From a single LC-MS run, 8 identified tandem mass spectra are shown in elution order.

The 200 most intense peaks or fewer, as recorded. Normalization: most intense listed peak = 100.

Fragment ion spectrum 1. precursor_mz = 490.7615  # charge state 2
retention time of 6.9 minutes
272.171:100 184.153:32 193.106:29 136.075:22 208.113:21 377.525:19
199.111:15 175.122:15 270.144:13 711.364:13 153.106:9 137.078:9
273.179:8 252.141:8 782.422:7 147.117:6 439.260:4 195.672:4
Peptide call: TPAPIGGDPR, very likely
Modifications: none
Fragment annotation:
mz,ion
175.122,y1
199.111,b2
252.141,b3-18
270.144,b3
272.171,y2
273.179,y2 M+1
711.364,y7
782.422,y8

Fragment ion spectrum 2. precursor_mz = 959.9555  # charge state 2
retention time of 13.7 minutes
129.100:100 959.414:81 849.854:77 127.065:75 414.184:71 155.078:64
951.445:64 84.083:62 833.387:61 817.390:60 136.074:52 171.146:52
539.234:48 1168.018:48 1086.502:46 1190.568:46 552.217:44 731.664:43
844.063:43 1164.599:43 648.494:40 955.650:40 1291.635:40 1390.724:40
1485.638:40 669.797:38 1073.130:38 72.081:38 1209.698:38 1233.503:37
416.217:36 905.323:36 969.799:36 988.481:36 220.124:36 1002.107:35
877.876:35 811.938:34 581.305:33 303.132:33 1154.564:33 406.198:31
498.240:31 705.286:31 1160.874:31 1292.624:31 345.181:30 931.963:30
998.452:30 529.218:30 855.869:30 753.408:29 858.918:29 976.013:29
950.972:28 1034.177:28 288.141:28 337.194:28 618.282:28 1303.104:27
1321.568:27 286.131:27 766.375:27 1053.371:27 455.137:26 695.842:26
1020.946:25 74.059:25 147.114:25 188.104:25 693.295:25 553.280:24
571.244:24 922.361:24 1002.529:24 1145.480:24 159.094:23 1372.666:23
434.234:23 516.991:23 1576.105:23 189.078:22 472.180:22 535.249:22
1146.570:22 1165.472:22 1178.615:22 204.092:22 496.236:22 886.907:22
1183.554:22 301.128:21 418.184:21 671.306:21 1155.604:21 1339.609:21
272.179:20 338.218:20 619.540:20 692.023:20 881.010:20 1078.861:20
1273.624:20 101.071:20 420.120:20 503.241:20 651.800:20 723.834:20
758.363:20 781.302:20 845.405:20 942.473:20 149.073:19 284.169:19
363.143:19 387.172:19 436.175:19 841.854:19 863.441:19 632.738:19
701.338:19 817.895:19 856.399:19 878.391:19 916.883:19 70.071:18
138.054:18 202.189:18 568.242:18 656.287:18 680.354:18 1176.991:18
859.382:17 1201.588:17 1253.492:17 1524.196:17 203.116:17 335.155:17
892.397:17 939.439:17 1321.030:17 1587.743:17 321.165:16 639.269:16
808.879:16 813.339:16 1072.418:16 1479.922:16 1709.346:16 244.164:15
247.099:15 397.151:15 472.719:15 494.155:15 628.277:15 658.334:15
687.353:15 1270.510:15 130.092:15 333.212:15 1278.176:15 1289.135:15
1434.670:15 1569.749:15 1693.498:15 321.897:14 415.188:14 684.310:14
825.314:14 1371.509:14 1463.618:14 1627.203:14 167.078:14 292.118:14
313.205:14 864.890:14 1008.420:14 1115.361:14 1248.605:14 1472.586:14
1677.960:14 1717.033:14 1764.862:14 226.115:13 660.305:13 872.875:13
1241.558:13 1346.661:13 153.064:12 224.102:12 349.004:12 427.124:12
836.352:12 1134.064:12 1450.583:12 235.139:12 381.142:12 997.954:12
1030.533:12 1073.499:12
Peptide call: GPMQDVTTQKHDFTWK, near certain
Modifications: none
Fragment annotation:
mz,ion
72.081,V immonium
74.059,T immonium
84.083,K-17 immonium
101.071,Q immonium
129.100,y1-18
147.114,y1
155.078,b2
159.094,W immonium
286.131,b3
397.151,b4-17
414.184,b4
415.188,b4 M+1
416.217,y3-18
434.234,y3
472.180,internal PMQD
529.218,b5
535.249,b10-17^2
571.244,internal PMQDV
581.305,y4
628.277,b6
669.797,b12^2
687.353,y11-17^2
695.842,y11^2
808.879,y13-17^2
813.339,b8-17
817.390,y13^2
817.895,y13^2 M+1
833.387,y6
877.876,b15-18^2
878.391,b15-17^2
886.907,b15^2
950.972,parent-18^2
951.445,parent-17^2
1086.502,b10
1190.568,y9
1273.624,y10-18
1291.635,y10
1292.624,y10 M+1
1321.568,b12-17
1372.666,y11-18
1390.724,y11
1485.638,b13
1764.862,y14

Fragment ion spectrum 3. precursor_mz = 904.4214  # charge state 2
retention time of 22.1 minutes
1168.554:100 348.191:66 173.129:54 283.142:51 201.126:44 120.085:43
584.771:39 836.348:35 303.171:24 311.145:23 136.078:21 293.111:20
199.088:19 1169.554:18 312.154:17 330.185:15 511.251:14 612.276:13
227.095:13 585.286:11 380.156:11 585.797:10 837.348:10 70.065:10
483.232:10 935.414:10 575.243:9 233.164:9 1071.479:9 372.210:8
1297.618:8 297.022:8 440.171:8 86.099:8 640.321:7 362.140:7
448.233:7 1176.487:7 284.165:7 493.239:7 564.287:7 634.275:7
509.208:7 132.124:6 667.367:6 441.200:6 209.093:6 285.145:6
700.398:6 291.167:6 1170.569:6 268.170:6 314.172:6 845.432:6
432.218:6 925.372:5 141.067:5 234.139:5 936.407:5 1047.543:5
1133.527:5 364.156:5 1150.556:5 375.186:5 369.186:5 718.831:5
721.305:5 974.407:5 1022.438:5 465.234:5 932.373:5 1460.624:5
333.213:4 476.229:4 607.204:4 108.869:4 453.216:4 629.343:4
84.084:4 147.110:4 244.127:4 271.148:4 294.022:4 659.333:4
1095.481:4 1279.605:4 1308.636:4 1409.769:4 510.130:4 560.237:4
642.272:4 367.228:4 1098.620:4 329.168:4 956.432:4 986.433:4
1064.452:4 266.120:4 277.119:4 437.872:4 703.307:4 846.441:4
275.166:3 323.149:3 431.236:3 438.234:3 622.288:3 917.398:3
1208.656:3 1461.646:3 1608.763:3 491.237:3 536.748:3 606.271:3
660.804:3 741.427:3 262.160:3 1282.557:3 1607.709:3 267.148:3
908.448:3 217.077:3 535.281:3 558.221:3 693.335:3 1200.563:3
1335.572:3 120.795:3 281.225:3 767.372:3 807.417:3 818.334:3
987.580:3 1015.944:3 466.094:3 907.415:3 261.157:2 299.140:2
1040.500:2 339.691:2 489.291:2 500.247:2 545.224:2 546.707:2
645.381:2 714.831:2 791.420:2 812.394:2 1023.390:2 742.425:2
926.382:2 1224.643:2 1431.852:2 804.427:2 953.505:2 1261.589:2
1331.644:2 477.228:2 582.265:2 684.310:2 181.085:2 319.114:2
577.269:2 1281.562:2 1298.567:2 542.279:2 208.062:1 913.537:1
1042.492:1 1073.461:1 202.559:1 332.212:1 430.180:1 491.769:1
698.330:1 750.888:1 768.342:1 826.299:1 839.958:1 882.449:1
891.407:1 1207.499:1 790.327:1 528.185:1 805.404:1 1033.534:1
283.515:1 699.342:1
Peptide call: SIFYEPPEFYSDVSK, near certain
Modifications: none
Fragment annotation:
mz,ion
70.065,P immonium
86.099,L/I immonium
136.078,Y immonium
147.110,y1
173.129,a2
201.126,b2
233.164,internal IF-28
234.139,y2
261.157,internal IF
277.119,internal EF
293.111,internal YE
330.185,b3-18
333.213,y3
348.191,b3
448.233,y4
493.239,b4-18
511.251,b4
535.281,y5
584.771,y10^2
622.288,b5-18
634.275,internal PPEFY
640.321,b5
698.330,y6
699.342,y6 M+1
721.305,internal PPEFYS
845.432,y7
846.441,y7 M+1
956.432,y8-18
974.407,y8
1071.479,y9
1150.556,y10-18
1168.554,y10
1169.554,y10 M+1
1170.569,y10 M+2
1279.605,y11-18
1297.618,y11
1460.624,y12
1461.646,y12 M+1
1607.709,y13

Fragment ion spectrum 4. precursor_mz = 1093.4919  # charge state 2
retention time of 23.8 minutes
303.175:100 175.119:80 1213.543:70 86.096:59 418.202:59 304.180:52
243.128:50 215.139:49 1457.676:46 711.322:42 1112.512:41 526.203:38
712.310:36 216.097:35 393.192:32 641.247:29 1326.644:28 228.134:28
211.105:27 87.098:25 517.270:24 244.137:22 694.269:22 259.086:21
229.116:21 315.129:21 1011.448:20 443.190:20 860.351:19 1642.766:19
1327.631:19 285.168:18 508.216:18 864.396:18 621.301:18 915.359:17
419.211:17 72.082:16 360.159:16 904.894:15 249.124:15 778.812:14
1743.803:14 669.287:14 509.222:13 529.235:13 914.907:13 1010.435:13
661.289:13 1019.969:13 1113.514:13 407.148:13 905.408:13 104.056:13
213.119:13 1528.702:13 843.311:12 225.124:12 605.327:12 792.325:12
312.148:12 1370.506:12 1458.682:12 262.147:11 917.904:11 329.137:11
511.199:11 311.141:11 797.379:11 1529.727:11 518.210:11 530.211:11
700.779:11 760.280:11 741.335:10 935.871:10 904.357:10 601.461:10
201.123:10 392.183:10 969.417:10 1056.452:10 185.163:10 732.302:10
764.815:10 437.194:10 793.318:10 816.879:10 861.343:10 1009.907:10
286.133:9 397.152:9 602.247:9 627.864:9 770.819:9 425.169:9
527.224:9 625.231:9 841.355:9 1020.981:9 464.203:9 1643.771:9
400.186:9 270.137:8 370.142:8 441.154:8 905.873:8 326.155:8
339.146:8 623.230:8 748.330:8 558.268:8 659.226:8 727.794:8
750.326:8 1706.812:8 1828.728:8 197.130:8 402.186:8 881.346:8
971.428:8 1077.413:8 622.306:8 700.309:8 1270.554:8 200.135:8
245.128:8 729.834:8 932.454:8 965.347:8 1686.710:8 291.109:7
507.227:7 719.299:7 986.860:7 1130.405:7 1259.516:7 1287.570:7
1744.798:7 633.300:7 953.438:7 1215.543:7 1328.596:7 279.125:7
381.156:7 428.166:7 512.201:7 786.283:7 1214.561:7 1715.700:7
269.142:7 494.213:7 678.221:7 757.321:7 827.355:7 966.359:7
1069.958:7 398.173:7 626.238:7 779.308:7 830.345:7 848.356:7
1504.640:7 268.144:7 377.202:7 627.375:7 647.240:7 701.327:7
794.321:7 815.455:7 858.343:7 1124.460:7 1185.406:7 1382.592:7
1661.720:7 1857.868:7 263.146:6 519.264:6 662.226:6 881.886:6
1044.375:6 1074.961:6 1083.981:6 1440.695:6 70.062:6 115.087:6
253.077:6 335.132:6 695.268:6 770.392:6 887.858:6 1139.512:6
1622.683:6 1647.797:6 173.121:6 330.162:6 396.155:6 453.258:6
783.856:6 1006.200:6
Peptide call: EAQNTNAMLTTFNEIDMSR, near certain
Modifications: none
Fragment annotation:
mz,ion
86.096,L/I immonium
175.119,y1
244.137,y2-18
245.128,y2-17
262.147,y2
311.141,b3-18
329.137,b3
360.159,internal IDM
393.192,y3
425.169,b4-18
443.190,b4
508.216,y4
527.224,b5-17
621.301,y5
622.306,y5 M+1
641.247,b6-17
711.322,b7-18
712.310,b7-17
750.326,y6
843.311,b8-17
860.351,b8
861.343,b8 M+1
864.396,y7
1011.448,y8
1019.969,y18-18^2
1056.452,b10-18
1112.512,y9
1113.514,y9 M+1
1213.543,y10
1214.561,y10 M+1
1215.543,y10 M+2
1326.644,y11
1327.631,y11 M+1
1440.695,y12-17
1457.676,y12
1458.682,y12 M+1
1528.702,y13
1529.727,y13 M+1
1642.766,y14
1643.771,y14 M+1
1661.720,b15-17
1743.803,y15
1744.798,y15 M+1
1857.868,y16

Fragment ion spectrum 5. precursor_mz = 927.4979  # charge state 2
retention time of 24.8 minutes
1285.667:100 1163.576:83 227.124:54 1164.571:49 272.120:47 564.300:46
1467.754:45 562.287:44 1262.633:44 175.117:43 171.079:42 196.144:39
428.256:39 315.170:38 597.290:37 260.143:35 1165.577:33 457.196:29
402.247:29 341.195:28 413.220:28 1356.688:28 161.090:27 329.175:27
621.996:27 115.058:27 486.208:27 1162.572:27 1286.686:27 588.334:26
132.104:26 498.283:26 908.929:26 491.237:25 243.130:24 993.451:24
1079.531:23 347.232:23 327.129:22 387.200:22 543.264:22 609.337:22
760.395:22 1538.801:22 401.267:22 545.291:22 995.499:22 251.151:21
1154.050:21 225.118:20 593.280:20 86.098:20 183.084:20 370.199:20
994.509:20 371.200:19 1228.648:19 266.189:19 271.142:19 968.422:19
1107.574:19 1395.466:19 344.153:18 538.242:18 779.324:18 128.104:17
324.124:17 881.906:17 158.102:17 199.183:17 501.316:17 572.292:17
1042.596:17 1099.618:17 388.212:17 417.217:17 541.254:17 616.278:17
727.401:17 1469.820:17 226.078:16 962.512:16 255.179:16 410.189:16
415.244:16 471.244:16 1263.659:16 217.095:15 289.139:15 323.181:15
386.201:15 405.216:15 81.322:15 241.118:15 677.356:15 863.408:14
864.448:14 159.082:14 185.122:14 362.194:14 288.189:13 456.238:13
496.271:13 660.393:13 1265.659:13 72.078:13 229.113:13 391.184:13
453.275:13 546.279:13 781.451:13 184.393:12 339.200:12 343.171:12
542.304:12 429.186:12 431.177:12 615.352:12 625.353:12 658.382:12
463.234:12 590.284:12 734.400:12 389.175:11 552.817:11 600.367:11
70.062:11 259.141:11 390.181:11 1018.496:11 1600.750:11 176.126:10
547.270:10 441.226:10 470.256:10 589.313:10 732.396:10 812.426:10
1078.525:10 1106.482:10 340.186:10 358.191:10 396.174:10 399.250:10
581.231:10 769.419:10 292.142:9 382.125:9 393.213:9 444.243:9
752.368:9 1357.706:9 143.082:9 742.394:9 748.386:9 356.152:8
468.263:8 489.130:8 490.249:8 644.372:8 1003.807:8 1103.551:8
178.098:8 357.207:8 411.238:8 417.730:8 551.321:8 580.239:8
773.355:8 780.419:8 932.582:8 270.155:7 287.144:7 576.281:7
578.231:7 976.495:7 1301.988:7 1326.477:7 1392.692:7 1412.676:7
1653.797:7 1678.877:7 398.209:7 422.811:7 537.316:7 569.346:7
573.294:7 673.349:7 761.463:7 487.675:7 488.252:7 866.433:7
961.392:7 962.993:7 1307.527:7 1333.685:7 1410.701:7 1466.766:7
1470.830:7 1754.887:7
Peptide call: AAELLAGEGIEAEVVNLR, near certain
Modifications: none
Fragment annotation:
mz,ion
72.078,V immonium
86.098,L/I immonium
143.082,b2
175.117,y1
272.120,b3
402.247,y3
498.283,b5
501.316,y4
551.321,b6-18
569.346,b6
600.367,y5
812.426,b9
1042.596,y9
1099.618,y10
1107.574,b12-18
1228.648,y11
1285.667,y12
1286.686,y12 M+1
1356.688,y13
1357.706,y13 M+1
1469.820,y14
1470.830,y14 M+1

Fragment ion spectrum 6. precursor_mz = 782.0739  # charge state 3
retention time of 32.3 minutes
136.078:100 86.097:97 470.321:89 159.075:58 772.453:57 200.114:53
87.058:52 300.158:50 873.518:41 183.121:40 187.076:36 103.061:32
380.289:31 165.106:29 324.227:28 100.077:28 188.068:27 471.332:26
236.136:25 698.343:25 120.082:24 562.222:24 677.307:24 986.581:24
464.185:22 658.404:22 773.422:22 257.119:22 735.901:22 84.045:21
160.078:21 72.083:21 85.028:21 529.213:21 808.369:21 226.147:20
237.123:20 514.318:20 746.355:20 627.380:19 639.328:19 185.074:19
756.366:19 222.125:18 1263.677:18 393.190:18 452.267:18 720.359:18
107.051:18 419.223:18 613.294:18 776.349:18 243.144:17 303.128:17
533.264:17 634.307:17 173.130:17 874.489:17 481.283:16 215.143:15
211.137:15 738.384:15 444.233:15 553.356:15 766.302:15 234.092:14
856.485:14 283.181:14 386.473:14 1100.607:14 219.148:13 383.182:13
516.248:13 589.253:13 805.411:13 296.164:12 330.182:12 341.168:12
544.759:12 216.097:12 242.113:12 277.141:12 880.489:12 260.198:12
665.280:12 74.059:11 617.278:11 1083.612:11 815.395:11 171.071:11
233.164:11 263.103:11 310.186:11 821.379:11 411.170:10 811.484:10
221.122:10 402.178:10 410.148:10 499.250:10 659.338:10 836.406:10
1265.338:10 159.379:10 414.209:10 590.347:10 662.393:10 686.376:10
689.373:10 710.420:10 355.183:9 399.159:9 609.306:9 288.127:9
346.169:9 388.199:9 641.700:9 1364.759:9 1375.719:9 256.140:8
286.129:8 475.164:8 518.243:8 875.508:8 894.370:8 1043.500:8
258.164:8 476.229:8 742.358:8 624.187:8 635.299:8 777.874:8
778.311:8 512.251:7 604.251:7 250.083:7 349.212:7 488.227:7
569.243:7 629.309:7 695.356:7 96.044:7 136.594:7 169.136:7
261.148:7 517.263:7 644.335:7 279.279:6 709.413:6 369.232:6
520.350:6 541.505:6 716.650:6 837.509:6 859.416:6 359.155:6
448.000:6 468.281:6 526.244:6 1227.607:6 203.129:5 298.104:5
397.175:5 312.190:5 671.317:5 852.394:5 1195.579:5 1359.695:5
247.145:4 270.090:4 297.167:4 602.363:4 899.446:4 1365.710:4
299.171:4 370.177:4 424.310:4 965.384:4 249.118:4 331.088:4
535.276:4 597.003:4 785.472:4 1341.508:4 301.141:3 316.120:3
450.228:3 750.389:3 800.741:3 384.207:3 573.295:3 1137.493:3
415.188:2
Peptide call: GELFDATVFTYNITNSTPLLK, near certain
Modifications: none
Fragment annotation:
mz,ion
72.083,V immonium
74.059,y1^2
84.045,E-18 immonium
86.097,L/I immonium
87.058,N immonium
120.082,F immonium
136.078,Y immonium
159.075,a2
187.076,b2
260.198,y2
300.158,b3
303.128,internal TNS
312.190,internal TPL
324.227,internal PLL
419.223,internal ATVF
470.321,y4
471.332,y4 M+1
553.356,y5-18
658.404,y6
772.453,y7
815.395,b8-18
856.485,y15^2
873.518,y8
986.581,y9
1083.612,y10-17
1100.607,y10
1263.677,y11
1364.759,y12

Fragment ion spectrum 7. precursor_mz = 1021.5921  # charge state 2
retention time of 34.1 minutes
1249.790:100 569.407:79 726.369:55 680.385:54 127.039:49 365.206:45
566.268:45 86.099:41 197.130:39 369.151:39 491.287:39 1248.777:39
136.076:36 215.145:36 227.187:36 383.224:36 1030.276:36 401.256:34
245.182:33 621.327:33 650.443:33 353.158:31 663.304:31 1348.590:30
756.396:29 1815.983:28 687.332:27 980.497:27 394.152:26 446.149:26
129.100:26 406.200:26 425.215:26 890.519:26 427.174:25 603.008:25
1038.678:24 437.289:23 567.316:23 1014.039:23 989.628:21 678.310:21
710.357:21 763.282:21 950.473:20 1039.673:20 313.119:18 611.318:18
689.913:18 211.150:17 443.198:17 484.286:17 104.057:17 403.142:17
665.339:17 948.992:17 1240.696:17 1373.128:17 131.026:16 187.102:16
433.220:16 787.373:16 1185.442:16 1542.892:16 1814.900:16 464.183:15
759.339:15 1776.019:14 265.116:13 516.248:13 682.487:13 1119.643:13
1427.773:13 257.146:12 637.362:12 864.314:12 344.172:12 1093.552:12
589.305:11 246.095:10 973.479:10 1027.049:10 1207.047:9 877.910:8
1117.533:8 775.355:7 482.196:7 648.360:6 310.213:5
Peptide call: LLSSTYEPLLENIPLVIK, very likely
Modifications: none
Fragment annotation:
mz,ion
86.099,L/I immonium
129.100,y1-18
136.076,Y immonium
383.224,b4-18
484.286,b5-18
569.407,y5
665.339,b6
680.385,y12-18^2
682.487,y6
1038.678,y9
1039.673,y9 M+1
1248.777,y11
1815.983,y16

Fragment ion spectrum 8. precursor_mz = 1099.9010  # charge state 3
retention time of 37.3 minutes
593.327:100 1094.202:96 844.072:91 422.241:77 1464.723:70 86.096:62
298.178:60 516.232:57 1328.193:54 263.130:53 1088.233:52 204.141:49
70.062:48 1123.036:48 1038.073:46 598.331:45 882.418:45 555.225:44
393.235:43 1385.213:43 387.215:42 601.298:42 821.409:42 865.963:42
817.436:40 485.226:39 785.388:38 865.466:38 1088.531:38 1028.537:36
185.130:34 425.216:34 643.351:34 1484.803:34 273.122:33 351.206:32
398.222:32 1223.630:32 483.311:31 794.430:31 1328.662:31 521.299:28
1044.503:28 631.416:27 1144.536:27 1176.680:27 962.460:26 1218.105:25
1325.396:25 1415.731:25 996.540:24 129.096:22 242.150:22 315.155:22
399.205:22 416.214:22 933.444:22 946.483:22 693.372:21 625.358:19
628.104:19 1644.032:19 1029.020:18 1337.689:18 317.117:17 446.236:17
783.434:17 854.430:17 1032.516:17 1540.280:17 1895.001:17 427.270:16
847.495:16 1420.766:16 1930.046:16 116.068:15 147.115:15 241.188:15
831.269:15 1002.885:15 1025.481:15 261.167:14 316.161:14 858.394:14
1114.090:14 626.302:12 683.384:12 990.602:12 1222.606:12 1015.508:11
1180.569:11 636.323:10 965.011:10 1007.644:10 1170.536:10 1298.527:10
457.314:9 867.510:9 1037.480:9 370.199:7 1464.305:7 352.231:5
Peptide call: ISGLGTNPLSLGMGASGGDKFLLDMATTAVAFGK, very likely
Modifications: none
Fragment annotation:
mz,ion
86.096,L/I immonium
147.115,y1
204.141,y2
242.150,internal AVA
261.167,y5^2
273.122,internal GTN
298.178,internal PLS
317.117,internal SGGD
351.206,y3
422.241,y4
521.299,y5
625.358,b7-18
626.302,b7-17
643.351,b7
693.372,y7
794.430,y8
847.495,y9-18
865.466,y9
965.011,y19^2
996.540,y10
1028.537,b22-18^2
1029.020,y21^2
1094.202,parent-17^3
1114.090,y23-18^2
1123.036,y23^2
1223.630,b13-18
1328.193,y27^2
1337.689,y13
1385.213,y28^2
1464.305,y30^2
1484.803,y14
1540.280,y32-18^2

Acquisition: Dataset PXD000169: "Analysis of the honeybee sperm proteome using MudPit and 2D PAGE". In terms of species, the sample is from Apis mellifera. Recorded for this sample: material: sperm; time: adult male, 2-3 weeks after emergence; method: MudPIT, strong cation exchange then C18, Agilent QTOF. Protease: trypsin.